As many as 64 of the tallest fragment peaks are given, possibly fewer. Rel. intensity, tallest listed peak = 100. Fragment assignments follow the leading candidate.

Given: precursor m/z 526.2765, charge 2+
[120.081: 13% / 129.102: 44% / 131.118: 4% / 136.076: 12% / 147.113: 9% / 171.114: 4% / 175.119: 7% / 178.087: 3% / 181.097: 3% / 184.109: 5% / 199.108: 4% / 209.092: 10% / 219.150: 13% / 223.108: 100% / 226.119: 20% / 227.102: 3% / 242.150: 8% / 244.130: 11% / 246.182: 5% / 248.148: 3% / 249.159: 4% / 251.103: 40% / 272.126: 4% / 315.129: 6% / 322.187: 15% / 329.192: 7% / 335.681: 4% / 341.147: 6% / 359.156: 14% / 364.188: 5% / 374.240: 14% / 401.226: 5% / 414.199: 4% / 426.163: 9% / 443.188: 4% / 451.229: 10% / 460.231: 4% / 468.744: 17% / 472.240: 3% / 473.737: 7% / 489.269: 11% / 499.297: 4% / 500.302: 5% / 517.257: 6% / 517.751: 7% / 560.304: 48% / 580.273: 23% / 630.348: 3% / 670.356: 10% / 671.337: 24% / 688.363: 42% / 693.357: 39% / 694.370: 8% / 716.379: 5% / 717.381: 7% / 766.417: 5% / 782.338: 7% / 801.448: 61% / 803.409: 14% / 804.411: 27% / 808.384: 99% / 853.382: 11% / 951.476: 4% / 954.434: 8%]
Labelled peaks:
m/z 129.102: y_1-H2O
m/z 136.076: imm Y
m/z 147.113: y_1
m/z 171.114: int. AV
m/z 223.108: a_2
m/z 242.150: int. LQ
m/z 246.182: y_2
m/z 251.103: b_2
m/z 315.129: int. QAD
m/z 335.681: y_7-H2O++
m/z 364.188: b_3
m/z 374.240: y_4
m/z 401.226: y_8++
m/z 472.240: y_5-NH3
m/z 489.269: y_5
m/z 560.304: y_6
m/z 670.356: y_7-H2O
m/z 671.337: y_7-NH3
m/z 688.363: y_7
m/z 801.448: y_8
Interpretation: SYLQADGAVK
Match probability: 99%
Modified residues: none
Chemical formula: C46H74N12O16
Precursor error: +3.7 ppm
Cleavages seen: 7 of 9
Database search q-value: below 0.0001
From protein: Chaperone protein HtpG (Celly_0492, F0R9Z8)
Species: Cellulophaga lytica
Precursor neutral mass: 1050.538 Da

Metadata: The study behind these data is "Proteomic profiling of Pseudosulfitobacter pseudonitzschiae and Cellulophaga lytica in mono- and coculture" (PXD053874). Organisms in this study: Cellulophaga lytica and Pseudosulfitobacter pseudonitzschiae. The sample: material: cells from agar colonies; medium: RMAR agar (1.2% agar). The digestion used trypsin. How were the spectra acquired? On Orbitrap Exploris 480, using HCD.